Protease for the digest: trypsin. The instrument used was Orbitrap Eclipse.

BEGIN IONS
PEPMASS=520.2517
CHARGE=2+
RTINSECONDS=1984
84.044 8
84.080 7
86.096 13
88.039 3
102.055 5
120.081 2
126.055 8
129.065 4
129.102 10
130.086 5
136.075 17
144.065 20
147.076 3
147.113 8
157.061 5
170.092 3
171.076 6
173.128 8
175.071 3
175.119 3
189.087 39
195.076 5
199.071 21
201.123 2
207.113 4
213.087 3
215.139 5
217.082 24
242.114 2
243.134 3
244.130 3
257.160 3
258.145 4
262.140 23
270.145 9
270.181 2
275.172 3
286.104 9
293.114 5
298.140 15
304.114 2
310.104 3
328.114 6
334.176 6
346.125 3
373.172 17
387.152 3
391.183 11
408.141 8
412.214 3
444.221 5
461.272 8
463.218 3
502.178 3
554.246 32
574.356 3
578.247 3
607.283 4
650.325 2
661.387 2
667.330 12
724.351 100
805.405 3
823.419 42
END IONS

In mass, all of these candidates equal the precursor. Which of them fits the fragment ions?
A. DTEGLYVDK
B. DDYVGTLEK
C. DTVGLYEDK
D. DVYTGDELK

C, DTVGLYEDK.

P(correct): 99%
Peak labels:
m/z 724.35: y6
m/z 823.42: y7
m/z 189.09: a2
m/z 554.25: y4
m/z 217.08: b2
m/z 262.14: y2
m/z 199.07: b2-H2O
m/z 136.08: immonium Y
m/z 373.17: b4
m/z 298.14: b3-H2O
m/z 86.10: immonium L/I
m/z 667.33: y5
m/z 391.18: y3
m/z 129.10: y1-H2O
m/z 147.11: y1
m/z 84.04: immonium E-H2O
m/z 408.14: internal-YED
m/z 173.13: internal-TV-CO
m/z 84.08: immonium K-NH3
m/z 334.18: internal-GLY
m/z 130.09: y1-NH3
m/z 102.06: immonium E
m/z 293.11: internal-YE
m/z 258.15: internal-TVG
m/z 805.41: y7-H2O
m/z 88.04: a1
m/z 463.22: internal-GLYE
m/z 412.21: y7^2
m/z 244.13: y2-H2O
m/z 270.18: internal-VGL
m/z 201.12: internal-TV